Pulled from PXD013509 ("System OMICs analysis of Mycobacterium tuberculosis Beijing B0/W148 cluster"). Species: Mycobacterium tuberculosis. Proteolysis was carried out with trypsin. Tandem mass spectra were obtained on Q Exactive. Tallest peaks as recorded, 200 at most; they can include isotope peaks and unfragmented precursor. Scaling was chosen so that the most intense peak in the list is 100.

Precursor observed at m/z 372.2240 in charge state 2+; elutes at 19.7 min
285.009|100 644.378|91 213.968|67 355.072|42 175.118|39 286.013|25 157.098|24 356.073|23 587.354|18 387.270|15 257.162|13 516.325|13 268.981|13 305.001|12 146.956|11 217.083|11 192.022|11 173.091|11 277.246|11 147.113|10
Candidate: VGAELVR
Confidence: 0.95
Other possibilities: -
Modifications: none; Molecular formula: C32H58N10O10; Mass error: -0.4 ppm; Matched intensity: 38%; Bond coverage: 5 of 6; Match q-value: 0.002; Neutral mass: 742.433 Da; Residues the ladder does not order: L5-V6
Peak assignments:
b2 157.098
y1 175.118
y2-NH3 257.162
y3 387.270
y4 516.325
y5 587.354
y6 644.378